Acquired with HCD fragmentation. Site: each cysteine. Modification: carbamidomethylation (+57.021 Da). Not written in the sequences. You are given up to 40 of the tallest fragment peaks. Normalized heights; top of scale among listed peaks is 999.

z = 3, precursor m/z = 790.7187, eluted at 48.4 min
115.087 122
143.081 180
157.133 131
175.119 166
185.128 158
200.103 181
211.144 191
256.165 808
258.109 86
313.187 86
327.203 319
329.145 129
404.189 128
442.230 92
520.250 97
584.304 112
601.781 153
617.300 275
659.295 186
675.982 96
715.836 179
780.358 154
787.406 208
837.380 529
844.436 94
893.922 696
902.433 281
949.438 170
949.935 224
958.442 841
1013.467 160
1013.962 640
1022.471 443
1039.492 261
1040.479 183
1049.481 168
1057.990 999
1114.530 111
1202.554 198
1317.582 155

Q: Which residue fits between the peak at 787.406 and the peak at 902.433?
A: The interval measures 115.027 and matches aspartate (D), residue mass 115.027.

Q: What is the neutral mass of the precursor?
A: 2369.134 Da, from (m/z − 1.00728) × 3.

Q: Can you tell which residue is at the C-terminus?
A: Arginine, symbol R.

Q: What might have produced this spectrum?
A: AAIAQELNELDYHDAVNVNDR - 99%

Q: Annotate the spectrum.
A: 1057.990 -> y18++, 958.442 -> y16++, 256.165 -> b3, 893.922 -> y15++, 1013.962 -> y17-NH3++, 837.380 -> y14++, 1022.471 -> y17++, 327.203 -> b4, 902.433 -> y8, 617.300 -> y5, 1039.492 -> y9, 949.935 -> y16-NH3++, 787.406 -> y7, 1202.554 -> y10, 659.295 -> y11++, 200.103 -> int AQ, 143.081 -> b2, 715.836 -> y12++, 949.438 -> y16-H2O++, 1049.481 -> y18-NH3++, 175.119 -> y1, 1013.467 -> y17-H2O++, 185.128 -> int AI, 1317.582 -> y11, 780.358 -> y13++, 601.781 -> y10++, 157.133 -> int AI-CO, 329.145 -> int AQE, 404.189 -> y3, 115.087 -> a2, 584.304 -> b6, 1114.530 -> y19++, 520.250 -> y9++, 442.230 -> int IAQE, 258.109 -> int QE, 313.187 -> int IAQ

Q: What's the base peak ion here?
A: Ion y18++ is the peak at m/z 1057.990: the last 18 residues (AQELNELDYHDAVNVNDR), charge 2+.

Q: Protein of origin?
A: Alpha-actinin-2 (ACTN2, P35609), residues 462 to 482.

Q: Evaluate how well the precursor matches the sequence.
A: Calculated m/z 790.7155 implies an error of +4.0 ppm.

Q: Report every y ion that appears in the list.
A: y1, y3, y5, y7, y8, y9, y10, y11, y12, y13, y14, y15, y16, y17, y18 and y19.